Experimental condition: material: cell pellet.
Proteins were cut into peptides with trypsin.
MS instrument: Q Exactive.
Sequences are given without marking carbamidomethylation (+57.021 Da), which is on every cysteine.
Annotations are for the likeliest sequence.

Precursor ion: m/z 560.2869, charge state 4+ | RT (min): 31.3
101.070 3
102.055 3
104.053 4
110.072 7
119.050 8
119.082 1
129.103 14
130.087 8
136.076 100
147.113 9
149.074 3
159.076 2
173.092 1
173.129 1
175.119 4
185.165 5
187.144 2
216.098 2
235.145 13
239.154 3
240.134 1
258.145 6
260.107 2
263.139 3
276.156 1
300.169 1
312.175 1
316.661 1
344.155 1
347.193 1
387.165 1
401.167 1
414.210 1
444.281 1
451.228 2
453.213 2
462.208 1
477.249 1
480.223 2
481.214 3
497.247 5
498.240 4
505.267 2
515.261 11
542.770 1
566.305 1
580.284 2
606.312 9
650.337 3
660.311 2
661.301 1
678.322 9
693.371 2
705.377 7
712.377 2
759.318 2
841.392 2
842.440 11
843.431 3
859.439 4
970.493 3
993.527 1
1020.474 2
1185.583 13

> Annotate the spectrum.
imm. Y 136.076; y1-H2O 129.103; y11 1185.583; internal-YV-CO 235.145; y8 842.440; b5 515.261; b6 678.322; y1 147.113; y6 606.312; y1-NH3 130.087; imm. H 110.072; y7 705.377; y2-H2O 258.145; b5-H2O 497.247; b5-NH3 498.240; imm. Q 101.070; imm. E 102.055; internal-YV 263.139; y9 970.493; internal-TNQH 481.214; internal-NT 216.098; b7 841.392; y5 505.267; internal-TG 159.076; b6-H2O 660.311; y3 347.193; y10^2+ 542.770; internal-NGNT 387.165; internal-TNQ 344.155; internal-TA 173.092; b6-NH3 661.301; y2 276.156; b4 414.210; b3 300.169

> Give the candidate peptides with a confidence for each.
KNGNTYYVLTNQHVTGTAEK
Confidence in the match: almost certain

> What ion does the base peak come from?
m/z 136.076, ion imm. Y, the immonium ion of tyrosine.

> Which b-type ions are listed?
b3, b4, b5, b6 and b7.

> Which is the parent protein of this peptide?
Peptidase Do (HMPREF9195_00535, A0AA87NSB3, Treponema medium), residues 133 to 152.

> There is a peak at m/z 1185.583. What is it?
The ion observed at m/z 1185.583 is y11. It represents the last 11 residues (TNQHVTGTAEK), charge 1+.